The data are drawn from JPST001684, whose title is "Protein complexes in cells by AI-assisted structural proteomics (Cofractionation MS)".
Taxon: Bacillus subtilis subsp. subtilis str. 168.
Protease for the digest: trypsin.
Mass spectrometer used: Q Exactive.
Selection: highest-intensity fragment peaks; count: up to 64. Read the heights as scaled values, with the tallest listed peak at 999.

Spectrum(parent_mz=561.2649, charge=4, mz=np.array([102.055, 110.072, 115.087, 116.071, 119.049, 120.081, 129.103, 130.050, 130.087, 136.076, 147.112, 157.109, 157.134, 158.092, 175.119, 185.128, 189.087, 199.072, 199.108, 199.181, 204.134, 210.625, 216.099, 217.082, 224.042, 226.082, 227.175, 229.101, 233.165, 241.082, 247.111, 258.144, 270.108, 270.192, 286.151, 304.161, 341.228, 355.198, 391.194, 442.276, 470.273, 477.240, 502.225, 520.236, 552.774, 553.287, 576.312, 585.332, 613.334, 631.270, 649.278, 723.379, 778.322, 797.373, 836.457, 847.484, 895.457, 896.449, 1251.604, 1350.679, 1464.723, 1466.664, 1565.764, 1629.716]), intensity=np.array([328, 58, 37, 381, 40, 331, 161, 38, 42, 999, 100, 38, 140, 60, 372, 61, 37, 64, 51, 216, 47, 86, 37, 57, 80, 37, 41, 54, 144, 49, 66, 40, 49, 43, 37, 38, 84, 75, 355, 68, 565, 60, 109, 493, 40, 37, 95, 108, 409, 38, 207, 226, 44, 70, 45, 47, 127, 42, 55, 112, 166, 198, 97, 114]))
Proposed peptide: RLAEE[Methyl]YGDRFVNEEESER
Estimated confidence: highly likely
Molecular formula: C94H144N28O36 | Theoretical neutral mass: 2241.0298 Da | Explained intensity: 68% | Bond coverage: 14 of 17 | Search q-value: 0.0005 | From protein: Arginine--tRNA ligase (argS, P46906) | Position in protein: 213-230 | Species: Bacillus subtilis | Measured neutral mass: 2241.030 Da
Peaks accounted for: 175.119 = y1; 304.161 = y2; 391.194 = y3; 520.236 = y4; 649.278 = y5; 778.322 = y6; 1466.664 = y12; 1629.716 = y13; 270.192 = b2; 341.228 = b3; 470.273 = b4; 613.334 = b5; 552.774 = b9²⁺; 1251.604 = b10; 1350.679 = b11; 1464.723 = b12; 157.109 = y1-H2O; 158.092 = y1-NH3; 286.151 = y2-H2O; 502.225 = y4-H2O; 631.270 = y5-H2O; 442.276 = a4; 585.332 = a5; 157.134 = int(LA-CO); 185.128 = int(LA); 189.087 = int(ES-CO); 199.072 = int(ES-H2O); 217.082 = int(ES); 102.055 = immonium E; 120.081 = immonium F; 136.076 = immonium Y